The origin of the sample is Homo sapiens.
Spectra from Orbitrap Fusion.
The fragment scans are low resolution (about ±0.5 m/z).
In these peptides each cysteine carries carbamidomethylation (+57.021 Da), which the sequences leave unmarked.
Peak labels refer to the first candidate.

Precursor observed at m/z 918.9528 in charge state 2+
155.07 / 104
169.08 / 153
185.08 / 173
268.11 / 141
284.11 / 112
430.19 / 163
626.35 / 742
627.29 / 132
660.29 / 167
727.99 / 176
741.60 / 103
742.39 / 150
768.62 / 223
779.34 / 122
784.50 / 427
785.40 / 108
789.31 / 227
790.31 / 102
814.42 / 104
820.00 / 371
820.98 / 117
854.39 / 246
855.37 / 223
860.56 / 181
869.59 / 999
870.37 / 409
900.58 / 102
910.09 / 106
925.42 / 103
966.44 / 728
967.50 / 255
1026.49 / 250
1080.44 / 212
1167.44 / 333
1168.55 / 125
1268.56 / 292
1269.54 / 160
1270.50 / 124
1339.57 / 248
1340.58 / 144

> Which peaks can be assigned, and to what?
185.08: y1 +R[Label:13C(6)15N(4)]; 430.19: y4 +GST; 626.35: y6 +PV; 869.59: y9 +AGD; 966.44: y10 +P; 1080.44: y11 +N; 1167.44: y12 +S; 1268.56: y13 +T; 1339.57: y14 +A; 768.62: y16^2+ +PV; 268.11: y2-H2O; 155.07: b2-H2O; 284.11: b3-H2O; 854.39: b9-NH3; 910.09: precursor-H2O^2+; 627.29: y6 iso1; 967.50: y10 iso1; 1168.55: y12 iso1; 1269.54: y13 iso1; 1340.58: y14 iso1

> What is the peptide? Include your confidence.
1) ATEPVATSNPAGDPVGSTR[Label:13C(6)15N(4)] (99%)

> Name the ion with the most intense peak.
The identity of the m/z 869.59 peak is y9: the last 9 residues (AGDPVGSTR), charge 1+.

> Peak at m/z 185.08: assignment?
Identity of m/z 185.08: y1 - the last residue (R), charge 1+.

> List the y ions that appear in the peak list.
y1, y4, y6, y9, y10, y11, y12, y13, y14 and y16.